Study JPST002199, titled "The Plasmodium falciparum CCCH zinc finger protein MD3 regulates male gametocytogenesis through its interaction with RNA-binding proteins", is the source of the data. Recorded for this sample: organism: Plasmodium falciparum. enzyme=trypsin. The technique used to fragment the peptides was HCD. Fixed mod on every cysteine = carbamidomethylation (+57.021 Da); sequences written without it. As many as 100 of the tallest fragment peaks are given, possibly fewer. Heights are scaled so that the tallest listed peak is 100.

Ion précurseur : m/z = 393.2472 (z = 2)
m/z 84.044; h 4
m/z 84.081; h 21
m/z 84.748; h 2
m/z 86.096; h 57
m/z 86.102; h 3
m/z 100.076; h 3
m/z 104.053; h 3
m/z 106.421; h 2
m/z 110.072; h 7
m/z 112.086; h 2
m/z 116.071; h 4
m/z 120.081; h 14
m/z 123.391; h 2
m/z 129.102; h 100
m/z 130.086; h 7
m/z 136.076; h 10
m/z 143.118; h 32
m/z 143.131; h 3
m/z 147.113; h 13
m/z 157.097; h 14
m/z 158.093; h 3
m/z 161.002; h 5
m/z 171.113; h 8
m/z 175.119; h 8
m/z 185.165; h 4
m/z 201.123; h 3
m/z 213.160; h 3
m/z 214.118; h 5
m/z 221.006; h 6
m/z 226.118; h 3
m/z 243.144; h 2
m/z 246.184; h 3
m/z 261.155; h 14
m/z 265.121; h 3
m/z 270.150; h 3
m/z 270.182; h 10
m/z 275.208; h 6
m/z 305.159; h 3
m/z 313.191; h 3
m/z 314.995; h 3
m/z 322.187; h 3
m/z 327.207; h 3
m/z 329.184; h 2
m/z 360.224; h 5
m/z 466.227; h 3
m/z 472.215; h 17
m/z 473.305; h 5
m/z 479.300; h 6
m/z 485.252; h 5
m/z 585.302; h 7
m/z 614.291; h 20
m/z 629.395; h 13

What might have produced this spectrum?
GVGVLVNK
Estimated confidence: very high

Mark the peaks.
[(147.113, "y1"), (261.155, "y2"), (360.224, "y3"), (473.305, "y4"), (629.395, "y6"), (157.097, "b2"), (214.118, "b3"), (313.191, "b4"), (130.086, "y1-NH3"), (243.144, "y2-H2O"), (129.102, "a2"), (185.165, "internal VL-CO"), (213.160, "internal VL"), (270.182, "internal GVL"), (84.081, "immonium K-NH3"), (86.096, "immonium L/I")]

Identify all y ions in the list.
y1, y2, y3, y4 and y6.

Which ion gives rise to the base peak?
The peak at m/z 129.102 is a2: the first 2 residues (GV), charge 1+, minus CO.

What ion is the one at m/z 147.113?
The peak at m/z 147.113 comes from y1, that is, the last residue (K), charge 1+.

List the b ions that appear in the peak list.
b2, b3 and b4.